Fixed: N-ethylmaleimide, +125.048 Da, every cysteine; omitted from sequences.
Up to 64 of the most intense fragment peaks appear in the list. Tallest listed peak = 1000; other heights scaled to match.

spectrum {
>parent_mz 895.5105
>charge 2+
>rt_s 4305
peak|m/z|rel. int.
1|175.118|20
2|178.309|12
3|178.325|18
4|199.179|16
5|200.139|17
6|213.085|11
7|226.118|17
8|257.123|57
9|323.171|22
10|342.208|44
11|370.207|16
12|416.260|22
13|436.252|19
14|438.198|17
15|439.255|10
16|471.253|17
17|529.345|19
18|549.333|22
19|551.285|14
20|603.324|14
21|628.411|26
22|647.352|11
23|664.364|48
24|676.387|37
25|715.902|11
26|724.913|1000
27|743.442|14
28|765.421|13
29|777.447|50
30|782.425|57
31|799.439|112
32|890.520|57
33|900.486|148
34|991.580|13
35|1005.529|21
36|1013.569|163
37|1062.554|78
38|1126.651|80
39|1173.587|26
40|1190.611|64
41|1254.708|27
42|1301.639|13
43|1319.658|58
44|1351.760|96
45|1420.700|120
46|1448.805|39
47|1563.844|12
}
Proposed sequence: ILDPPQIITPVSGQGVR
Reliability: 0.99
Also possible: n/a
PTMs: none | Molecular formula: C80H136N22O24 | Calculated mass: 1789.0098 Da | Precursor error: -1.9 ppm | Intensity explained: 75% | Precursor neutral mass: 1789.006 Da
What each peak is:
y1: 175.118
a2: 199.179
internal DP: 213.085
internal PQ: 226.118
internal PPQ: 323.171
internal PPQI: 436.252
internal DPPQ: 438.198
b4: 439.255
y6: 603.324
b6: 664.364
y13++: 676.387
y14-H2O++: 715.902
y14++: 724.913
b7: 777.447
y15++: 782.425
y8: 799.439
b8: 890.520
y9: 900.486
b9: 991.580
y10: 1013.569
y11: 1126.651
y12: 1254.708
y13: 1351.760
y14: 1448.805
y15: 1563.844

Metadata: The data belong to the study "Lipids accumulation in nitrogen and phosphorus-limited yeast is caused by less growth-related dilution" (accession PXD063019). The study's record names Yarrowia lipolytica and Rhodotorula toruloides. The sample: strain: IFO0880; material: cells; method: label-free data-dependent acquisition, Orbitrap Fusion Lumos. Digestion was done with trypsin. Acquired with HCD fragmentation.